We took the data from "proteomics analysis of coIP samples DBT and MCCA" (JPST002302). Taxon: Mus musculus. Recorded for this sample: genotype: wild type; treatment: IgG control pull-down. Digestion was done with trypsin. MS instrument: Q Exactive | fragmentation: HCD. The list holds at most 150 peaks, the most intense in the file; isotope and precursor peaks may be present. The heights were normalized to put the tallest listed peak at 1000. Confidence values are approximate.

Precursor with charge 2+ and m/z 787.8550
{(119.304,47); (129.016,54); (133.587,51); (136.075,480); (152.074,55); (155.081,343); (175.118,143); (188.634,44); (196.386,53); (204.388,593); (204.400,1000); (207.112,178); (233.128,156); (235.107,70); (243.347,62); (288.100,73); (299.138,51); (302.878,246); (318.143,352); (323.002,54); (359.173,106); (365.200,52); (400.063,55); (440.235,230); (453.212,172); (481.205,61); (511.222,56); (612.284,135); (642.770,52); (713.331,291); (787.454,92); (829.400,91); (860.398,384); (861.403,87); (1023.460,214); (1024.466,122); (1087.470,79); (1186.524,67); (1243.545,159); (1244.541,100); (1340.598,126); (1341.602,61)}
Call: AYPGYYFTGDGAHR
P(correct): 99%
Not ruled out: none found
Modified residues: none; Chemical formula: C73H95N19O21; Calculated monoisotopic mass: 1573.6950 Da; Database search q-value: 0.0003; Protein: Acetyl-coenzyme A synthetase 2-like, mitochondrial (Acss1, Q99NB1); Protein positions: 517-530; Organism: Mus musculus; Order not fixed by the main ion series: A1-Y2, G9-D10, G11-H13
Labelled peaks: 175.118 y1 +R, 440.235 y4 +GAH, 612.284 y6 +GD, 713.331 y7 +T, 860.398 y8 +F, 1023.460 y9 +Y, 1186.524 y10 +Y, 1243.545 y11 +G, 1340.598 y12 +P, 235.107 b2 +AY, 207.112 a2, 318.143 YPG internal, 481.205 YPGY internal, 136.075 immonium Y, 861.403 y8 M+1, 1024.466 y9 M+1, 1244.541 y11 M+1, 1341.602 y12 M+1